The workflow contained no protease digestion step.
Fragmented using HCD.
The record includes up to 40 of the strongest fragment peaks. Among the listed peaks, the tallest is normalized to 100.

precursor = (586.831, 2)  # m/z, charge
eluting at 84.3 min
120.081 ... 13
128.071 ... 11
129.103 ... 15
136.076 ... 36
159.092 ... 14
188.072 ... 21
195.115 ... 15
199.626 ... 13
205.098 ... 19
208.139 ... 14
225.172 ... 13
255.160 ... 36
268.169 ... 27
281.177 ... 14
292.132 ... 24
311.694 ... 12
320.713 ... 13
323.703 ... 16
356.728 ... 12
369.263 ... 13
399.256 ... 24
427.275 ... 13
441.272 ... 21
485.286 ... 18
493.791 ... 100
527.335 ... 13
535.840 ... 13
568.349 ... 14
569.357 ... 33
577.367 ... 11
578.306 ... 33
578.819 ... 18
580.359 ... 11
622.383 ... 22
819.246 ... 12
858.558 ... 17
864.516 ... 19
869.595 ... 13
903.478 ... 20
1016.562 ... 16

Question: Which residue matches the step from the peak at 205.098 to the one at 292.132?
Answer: The difference is 87.034, which corresponds to serine (S), residue mass 87.032.

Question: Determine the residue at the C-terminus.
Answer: That is tryptophan (W).

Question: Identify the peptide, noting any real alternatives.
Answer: RLVNRIESW 99%

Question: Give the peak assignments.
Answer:
| m/z | ion |
|---|---|
| 205.098 | y1 |
| 292.132 | y2 |
| 903.478 | y7 |
| 1016.562 | y8 |
| 369.263 | b3 |
| 441.272 | b7^2 |
| 622.383 | b5-NH3 |
| 311.694 | b5-NH3^2 |
| 864.516 | b7-NH3 |
| 159.092 | W immonium |